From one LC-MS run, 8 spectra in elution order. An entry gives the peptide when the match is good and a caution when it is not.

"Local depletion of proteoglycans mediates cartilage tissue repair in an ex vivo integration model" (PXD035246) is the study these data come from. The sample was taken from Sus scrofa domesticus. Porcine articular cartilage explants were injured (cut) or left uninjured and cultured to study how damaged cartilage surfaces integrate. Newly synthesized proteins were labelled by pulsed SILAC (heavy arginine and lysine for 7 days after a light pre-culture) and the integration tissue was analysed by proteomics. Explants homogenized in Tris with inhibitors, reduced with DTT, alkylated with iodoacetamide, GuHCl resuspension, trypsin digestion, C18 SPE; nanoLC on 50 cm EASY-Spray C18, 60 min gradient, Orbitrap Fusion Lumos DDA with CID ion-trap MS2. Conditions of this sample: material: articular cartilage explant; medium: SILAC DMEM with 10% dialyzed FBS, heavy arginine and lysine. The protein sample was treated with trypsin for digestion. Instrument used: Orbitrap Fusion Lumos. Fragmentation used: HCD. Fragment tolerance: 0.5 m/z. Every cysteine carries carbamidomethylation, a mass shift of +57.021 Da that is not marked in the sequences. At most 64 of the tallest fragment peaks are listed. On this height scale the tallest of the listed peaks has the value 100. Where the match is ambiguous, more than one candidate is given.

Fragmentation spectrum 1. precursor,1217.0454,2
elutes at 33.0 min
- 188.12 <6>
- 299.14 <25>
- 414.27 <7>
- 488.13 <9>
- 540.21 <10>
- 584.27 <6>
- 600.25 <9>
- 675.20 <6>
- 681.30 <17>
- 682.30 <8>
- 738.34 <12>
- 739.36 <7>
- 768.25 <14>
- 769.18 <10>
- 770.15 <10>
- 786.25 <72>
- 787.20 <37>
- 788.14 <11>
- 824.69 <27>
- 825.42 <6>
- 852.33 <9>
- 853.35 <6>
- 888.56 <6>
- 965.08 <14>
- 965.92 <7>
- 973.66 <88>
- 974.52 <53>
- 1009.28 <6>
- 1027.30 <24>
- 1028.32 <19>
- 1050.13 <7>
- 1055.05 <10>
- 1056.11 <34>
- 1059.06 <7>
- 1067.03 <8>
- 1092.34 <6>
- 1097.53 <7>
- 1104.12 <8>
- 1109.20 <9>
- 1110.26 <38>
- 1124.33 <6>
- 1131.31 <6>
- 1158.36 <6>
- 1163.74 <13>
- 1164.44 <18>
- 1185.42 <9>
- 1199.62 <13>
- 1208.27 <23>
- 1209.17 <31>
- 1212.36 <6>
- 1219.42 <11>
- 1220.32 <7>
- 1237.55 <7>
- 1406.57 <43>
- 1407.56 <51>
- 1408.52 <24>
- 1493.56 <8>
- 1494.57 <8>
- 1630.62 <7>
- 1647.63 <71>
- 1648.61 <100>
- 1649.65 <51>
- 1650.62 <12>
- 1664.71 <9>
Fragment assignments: 414.27: y4; 584.27: y6; 681.30: y7; 738.34: y8; 852.33: y9; 1406.57: y15; 1493.56: y16; 1647.63: y18; 824.69: y18(2+); 888.56: y19(2+); 973.66: y21(2+); 488.13: b5; 786.25: b8; 1027.30: b11; 299.14: y3-18; 1219.42: y13-17; 1630.62: y18-17; 768.25: b8-18; 1009.28: b11-18; 1208.27: prec-18(2+); 682.30: y7 isotope; 739.36: y8 isotope; 787.20: b8 isotope; 1028.32: b11 isotope; 1220.32: y13-17 isotope; 1494.57: y16 isotope
Matches:
- GEDGEP[Oxidation]GQPGSP[Oxidation]GPTGENGPP[Oxidation]GPLGK - 0.30
- GEDGEP[Oxidation]GQPGSPGP[Oxidation]TGENGPP[Oxidation]GPLGK - 0.05
The peaks do not settle the modification site.

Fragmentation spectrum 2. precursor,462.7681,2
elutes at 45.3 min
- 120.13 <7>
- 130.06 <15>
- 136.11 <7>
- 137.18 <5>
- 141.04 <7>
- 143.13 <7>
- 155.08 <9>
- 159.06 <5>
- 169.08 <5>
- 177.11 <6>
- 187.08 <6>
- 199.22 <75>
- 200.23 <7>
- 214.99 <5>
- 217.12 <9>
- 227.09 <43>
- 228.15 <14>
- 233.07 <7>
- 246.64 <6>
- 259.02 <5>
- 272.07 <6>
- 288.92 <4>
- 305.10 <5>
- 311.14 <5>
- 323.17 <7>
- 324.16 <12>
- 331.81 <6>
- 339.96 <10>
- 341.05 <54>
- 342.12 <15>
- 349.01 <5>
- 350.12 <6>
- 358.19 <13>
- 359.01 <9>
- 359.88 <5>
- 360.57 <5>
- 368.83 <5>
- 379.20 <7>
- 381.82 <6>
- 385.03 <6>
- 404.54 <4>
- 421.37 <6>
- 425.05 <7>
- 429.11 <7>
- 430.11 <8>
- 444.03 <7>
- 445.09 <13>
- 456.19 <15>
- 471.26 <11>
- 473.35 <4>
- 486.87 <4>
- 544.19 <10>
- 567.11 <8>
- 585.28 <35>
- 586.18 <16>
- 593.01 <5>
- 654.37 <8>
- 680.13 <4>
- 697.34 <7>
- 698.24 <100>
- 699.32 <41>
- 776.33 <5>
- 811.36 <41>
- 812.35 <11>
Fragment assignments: 155.08: y1; 341.05: y2; 456.19: y3; 585.28: y4; 698.24: y5; 811.36: y6; 227.09: b2; 324.16: y2-17; 199.22: a2; 159.06: imm(W); 586.18: y4 isotope; 699.32: y5 isotope; 812.35: y6 isotope
Matches:
- ILIEDWK[Label:13C(6)15N(2)] - 0.99
Mass error: +1.0 ppm | Explained intensity: 56%

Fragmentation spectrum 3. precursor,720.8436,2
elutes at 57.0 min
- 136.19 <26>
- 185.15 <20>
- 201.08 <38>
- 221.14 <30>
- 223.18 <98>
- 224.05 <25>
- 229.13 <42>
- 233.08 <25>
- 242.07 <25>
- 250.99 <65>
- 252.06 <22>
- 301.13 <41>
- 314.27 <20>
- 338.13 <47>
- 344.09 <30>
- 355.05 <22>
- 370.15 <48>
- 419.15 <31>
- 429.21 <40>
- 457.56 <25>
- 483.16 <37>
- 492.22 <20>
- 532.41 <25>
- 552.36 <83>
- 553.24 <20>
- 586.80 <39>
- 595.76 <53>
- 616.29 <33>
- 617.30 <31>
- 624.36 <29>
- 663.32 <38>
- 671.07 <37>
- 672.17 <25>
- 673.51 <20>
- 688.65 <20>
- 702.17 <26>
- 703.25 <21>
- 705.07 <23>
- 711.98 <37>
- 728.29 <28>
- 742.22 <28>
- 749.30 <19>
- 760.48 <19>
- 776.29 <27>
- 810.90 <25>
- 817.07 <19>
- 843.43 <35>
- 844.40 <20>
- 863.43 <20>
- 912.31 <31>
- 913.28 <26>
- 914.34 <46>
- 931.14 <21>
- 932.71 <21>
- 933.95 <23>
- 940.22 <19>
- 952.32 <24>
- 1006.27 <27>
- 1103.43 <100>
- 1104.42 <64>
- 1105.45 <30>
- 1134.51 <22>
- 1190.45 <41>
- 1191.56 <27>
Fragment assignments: 355.05: y3; 728.29: y6; 843.43: y7; 1006.27: y8; 1103.43: y9; 552.36: y9(2+); 1190.45: y10; 595.76: y10(2+); 250.99: b2; 338.13: b3; 233.08: b2-18; 711.98: prec-18(2+); 844.40: y7 isotope; 1104.42: y9 isotope; 1191.56: y10 isotope
Matches:
- SYSPYDMLESIK[Label:13C(6)15N(2)] - 0.98
Mass error: -0.5 ppm | Explained intensity: 32%

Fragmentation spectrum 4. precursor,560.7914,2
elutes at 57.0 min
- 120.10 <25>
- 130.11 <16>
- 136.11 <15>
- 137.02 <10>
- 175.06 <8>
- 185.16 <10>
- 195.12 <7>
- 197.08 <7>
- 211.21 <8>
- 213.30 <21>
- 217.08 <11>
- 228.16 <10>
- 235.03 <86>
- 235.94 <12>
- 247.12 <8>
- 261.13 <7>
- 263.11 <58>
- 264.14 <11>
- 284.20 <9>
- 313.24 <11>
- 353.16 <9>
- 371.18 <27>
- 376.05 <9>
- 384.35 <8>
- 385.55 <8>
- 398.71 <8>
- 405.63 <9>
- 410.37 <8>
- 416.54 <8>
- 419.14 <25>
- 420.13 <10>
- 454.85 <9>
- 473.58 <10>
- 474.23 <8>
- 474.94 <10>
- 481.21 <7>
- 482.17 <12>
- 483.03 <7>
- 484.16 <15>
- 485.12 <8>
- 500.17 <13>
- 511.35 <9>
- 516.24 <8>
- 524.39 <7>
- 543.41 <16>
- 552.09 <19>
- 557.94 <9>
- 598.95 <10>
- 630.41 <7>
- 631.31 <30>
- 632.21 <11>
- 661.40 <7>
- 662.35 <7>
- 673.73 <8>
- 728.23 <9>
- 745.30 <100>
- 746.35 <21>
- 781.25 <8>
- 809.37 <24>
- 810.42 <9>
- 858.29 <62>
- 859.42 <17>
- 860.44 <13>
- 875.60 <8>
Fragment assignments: none
Matches: unknown

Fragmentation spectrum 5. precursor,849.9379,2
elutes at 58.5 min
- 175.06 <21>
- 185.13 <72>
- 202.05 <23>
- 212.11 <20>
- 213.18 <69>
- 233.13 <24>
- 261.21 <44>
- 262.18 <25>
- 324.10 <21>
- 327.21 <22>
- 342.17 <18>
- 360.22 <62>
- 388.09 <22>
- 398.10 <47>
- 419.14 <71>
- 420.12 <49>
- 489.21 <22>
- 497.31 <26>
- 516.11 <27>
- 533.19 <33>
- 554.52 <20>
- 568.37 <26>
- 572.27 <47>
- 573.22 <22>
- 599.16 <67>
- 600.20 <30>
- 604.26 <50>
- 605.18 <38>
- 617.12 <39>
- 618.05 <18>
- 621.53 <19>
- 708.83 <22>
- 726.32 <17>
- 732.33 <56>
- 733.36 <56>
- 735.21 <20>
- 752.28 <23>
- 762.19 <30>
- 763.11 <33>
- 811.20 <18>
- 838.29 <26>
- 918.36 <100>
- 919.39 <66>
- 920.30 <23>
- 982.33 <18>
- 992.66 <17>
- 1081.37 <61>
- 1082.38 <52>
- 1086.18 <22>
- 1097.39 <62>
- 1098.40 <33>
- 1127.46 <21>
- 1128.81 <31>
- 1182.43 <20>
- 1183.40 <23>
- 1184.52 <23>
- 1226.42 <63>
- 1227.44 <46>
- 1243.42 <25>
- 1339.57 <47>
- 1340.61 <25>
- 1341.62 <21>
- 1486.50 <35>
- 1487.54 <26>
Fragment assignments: 212.11: y2; 327.21: y3; 398.10: y4; 497.31: y5; 568.37: y6; 752.28: y8; 982.33: y10; 1097.39: y11; 1226.42: y12; 1339.57: y13; 1486.50: y14; 213.18: b2; 360.22: b3; 342.17: b3-18; 1184.52: b11-18; 185.13: a2; 1098.40: y11 isotope; 1227.44: y12 isotope; 1340.61: y13 isotope
Matches:
- VIFLEDDDIAAVADGK[Label:13C(6)15N(2)] - 0.99
Mass error: +0.5 ppm | Explained intensity: 33% | Taxon: Sus scrofa

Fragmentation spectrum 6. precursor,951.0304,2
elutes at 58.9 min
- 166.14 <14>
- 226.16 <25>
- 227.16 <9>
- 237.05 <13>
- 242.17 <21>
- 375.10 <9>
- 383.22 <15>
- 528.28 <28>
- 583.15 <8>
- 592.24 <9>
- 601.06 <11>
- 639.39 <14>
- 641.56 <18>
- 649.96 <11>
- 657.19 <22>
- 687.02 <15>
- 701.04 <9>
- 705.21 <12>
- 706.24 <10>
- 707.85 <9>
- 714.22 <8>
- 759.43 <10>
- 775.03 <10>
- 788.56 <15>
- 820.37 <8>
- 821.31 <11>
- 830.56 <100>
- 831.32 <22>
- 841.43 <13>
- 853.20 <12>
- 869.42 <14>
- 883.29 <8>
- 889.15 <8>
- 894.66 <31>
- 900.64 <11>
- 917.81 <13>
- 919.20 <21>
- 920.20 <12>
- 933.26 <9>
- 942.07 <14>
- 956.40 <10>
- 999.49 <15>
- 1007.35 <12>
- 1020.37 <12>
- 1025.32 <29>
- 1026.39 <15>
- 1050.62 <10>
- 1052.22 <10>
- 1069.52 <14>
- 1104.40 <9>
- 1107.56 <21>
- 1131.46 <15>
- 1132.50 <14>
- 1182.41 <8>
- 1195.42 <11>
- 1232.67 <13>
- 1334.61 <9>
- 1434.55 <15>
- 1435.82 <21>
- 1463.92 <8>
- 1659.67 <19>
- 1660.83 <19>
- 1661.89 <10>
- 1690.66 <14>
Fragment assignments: 528.28: y4; 841.43: y7; 1069.52: y9; 1232.67: y10; 1434.55: y12; 1659.67: y14; 830.56: y14(2+); 894.66: y15(2+); 242.17: b2; 942.07: prec-18(2+); 1660.83: y14 isotope
Matches:
- LQPQTTYDITVLPIYK[Label:13C(6)15N(2)] - 0.99
Mass error: +1.3 ppm | Explained intensity: 30%

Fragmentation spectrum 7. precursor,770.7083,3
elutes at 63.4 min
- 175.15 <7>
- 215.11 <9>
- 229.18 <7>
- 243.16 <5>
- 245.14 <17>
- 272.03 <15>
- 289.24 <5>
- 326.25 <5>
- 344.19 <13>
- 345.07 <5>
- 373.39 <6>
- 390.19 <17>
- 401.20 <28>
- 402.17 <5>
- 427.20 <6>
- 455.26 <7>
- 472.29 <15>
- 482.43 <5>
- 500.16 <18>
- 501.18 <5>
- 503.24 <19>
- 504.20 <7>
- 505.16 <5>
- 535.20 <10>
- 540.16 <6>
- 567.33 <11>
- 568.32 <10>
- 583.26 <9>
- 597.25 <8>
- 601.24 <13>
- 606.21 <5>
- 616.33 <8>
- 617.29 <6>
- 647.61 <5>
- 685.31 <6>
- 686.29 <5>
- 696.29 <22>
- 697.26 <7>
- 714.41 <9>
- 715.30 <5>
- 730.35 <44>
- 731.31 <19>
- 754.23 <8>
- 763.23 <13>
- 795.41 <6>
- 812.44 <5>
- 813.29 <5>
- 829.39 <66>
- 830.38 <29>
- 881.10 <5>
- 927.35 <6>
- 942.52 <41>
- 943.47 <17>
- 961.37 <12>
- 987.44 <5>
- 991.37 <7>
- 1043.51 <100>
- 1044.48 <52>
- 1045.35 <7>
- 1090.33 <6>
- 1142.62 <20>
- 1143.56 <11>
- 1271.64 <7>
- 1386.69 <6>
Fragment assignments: 175.15: y1; 795.41: y8; 754.23: y16(2+); 616.33: b6; 455.26: y4-18; 583.26: y6-18; 601.24: y6 or b12(2+)
Matches:
- GEEGDQGELGEVGAQGPPGAQGLR picked at isotope +2 - 0.40
- YGKDATNVGDEGGFAPNILENK picked at isotope +1 - 0.25
The evidence is split between these peptides.

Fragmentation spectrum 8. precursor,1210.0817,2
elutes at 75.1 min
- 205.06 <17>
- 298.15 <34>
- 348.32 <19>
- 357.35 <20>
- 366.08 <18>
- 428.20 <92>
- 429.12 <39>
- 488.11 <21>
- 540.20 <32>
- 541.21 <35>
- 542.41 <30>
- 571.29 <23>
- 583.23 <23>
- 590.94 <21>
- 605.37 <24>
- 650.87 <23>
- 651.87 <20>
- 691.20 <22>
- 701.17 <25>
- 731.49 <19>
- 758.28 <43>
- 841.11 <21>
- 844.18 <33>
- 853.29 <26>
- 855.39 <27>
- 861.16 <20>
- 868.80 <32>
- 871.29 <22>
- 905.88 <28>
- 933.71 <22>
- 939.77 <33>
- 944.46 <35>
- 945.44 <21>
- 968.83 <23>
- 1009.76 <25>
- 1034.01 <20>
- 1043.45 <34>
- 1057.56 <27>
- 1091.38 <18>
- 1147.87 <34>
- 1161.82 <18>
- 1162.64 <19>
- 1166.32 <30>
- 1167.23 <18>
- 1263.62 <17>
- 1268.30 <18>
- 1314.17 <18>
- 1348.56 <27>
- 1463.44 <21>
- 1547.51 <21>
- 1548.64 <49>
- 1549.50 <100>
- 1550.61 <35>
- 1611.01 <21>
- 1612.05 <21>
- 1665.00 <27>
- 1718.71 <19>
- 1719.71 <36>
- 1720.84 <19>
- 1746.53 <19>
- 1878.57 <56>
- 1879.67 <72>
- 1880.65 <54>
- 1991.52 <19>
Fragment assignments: 298.15: y2; 540.20: y4; 944.46: y8; 1057.56: y9; 731.49: y12(2+); 1548.64: y13; 1718.71: y15; 939.77: y16(2+); 428.20: b4; 541.21: b5; 701.17: b6; 758.28: b7; 871.29: b8; 1879.67: b17; 853.29: b8-18; 945.44: y8 isotope; 1880.65: b17 isotope
Matches:
- DLQAICGISCDELSSMVLELR[Label:13C(6)15N(4)] - 0.99
Mass error: +0.8 ppm | Explained intensity: 34%